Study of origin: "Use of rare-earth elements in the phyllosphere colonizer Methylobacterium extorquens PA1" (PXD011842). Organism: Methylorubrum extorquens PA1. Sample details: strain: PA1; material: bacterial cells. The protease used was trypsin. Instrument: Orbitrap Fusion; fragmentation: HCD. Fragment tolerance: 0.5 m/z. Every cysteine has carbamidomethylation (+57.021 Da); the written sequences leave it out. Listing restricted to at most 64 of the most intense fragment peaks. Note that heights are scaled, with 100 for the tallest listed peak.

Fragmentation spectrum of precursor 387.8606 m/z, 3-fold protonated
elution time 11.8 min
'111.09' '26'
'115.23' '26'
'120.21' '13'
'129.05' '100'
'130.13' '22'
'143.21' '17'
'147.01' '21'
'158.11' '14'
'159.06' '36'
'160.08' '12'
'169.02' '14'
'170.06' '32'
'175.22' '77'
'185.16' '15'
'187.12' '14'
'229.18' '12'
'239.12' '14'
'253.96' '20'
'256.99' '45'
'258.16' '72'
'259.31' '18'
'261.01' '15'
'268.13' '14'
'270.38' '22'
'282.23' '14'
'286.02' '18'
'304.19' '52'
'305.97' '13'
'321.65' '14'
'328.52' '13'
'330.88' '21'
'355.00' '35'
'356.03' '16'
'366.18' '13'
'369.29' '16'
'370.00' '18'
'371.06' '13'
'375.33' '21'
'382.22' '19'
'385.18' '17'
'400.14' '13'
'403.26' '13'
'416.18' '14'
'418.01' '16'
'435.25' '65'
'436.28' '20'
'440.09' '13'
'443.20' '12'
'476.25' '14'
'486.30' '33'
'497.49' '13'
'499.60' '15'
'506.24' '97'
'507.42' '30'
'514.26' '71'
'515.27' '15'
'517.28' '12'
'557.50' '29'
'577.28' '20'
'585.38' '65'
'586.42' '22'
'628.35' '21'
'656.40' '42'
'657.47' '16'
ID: VREEAAAMER (99%)
Modifications: none
Error: -0.7 ppm
Share of listed intensity explained: 40%
Bond coverage: 8 of 9
Precursor neutral mass: 1160.560 Da
Order not shown by the fragments: R2-E3
What each peak is: y_1 = 175.22, y_2 = 304.19, y_3 = 435.25, y_4 = 506.24, y_5 = 577.28, y_9^3+ = 355.00, b_3 = 385.18, b_4 = 514.26, b_5 = 585.38, b_6 = 656.40, y_1-17 = 158.11, y_3 M+1 = 436.28, y_4 M+1 = 507.42, b_4 M+1 = 515.27, b_5 M+1 = 586.42, b_6 M+1 = 657.47